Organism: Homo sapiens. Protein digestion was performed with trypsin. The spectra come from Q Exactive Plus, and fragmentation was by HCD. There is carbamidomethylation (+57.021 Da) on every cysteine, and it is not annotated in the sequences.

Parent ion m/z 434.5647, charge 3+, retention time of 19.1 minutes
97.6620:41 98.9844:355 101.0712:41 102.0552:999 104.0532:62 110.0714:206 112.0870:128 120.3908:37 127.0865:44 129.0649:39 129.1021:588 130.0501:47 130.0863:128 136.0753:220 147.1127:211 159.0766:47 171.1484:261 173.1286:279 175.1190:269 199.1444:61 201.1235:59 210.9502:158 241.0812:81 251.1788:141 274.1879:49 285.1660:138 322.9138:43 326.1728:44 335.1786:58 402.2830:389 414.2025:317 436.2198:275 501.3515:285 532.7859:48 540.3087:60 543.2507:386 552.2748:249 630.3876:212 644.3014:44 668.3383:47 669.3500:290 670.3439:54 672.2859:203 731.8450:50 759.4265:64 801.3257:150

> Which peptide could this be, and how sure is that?
RQEEEEVVRK (prob. 0.99)

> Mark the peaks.
147.1127 [y1], 402.2830 [y3], 501.3515 [y4], 251.1788 [y4++], 630.3876 [y5], 759.4265 [y6], 285.1660 [b2], 414.2025 [b3], 543.2507 [b4], 672.2859 [b5], 801.3257 [b6], 129.1021 [y1-H2O], 130.0863 [y1-NH3], 644.3014 [a5], 101.0712 [imm Q], 102.0552 [imm E], 112.0870 [imm R-NH3]

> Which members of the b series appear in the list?
b2, b3, b4, b5 and b6.

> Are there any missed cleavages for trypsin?
Yes: after R1 and R9 (2 in all).

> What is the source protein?
YTH domain-containing family protein 1 (YTHDF1, Q9BYJ9), residues 542 to 551.

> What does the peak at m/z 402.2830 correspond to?
m/z 402.2830: y3, the last 3 residues (VRK), charge 1+.